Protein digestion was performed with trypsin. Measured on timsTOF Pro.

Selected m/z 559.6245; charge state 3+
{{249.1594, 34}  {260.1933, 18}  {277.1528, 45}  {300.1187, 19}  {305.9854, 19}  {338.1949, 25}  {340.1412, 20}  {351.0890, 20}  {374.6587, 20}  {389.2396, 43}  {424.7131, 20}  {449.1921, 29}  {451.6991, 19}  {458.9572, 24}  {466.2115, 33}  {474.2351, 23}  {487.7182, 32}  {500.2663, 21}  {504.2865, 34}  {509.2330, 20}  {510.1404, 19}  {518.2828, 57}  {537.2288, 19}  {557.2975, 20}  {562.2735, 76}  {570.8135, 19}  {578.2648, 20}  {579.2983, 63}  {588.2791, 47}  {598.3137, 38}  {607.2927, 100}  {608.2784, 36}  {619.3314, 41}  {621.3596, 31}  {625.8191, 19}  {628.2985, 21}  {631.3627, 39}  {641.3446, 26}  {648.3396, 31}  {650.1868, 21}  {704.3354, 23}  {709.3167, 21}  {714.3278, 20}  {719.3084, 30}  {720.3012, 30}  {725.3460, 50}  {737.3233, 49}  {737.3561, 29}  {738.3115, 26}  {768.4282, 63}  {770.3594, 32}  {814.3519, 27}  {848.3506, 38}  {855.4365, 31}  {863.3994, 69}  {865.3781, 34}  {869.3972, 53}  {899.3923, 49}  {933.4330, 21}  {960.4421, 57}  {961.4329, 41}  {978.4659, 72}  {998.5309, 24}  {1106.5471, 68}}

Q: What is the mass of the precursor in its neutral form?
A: Taking the proton mass 1.00728 off the m/z and then multiplying by 3 gives 1675.852 Da.

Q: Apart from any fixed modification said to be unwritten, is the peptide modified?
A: No modifications to list.

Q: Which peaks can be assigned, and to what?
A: 260.1933 is y2 | 389.2396 is y3 | 518.2828 is y4 | 631.3627 is y5 | 768.4282 is y6 | 619.3314 is y10^2 | 277.1528 is b2 | 500.2663 is y4-H2O | 1106.5471 is y9-H2O | 249.1594 is a2

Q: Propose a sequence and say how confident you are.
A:
1. YLYLQNNHIEEIK, almost certain

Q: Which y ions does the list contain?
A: y2, y3, y4, y5, y6 and y10.

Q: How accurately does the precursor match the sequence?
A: The computed m/z is 559.6263; the error is therefore -3.2 ppm.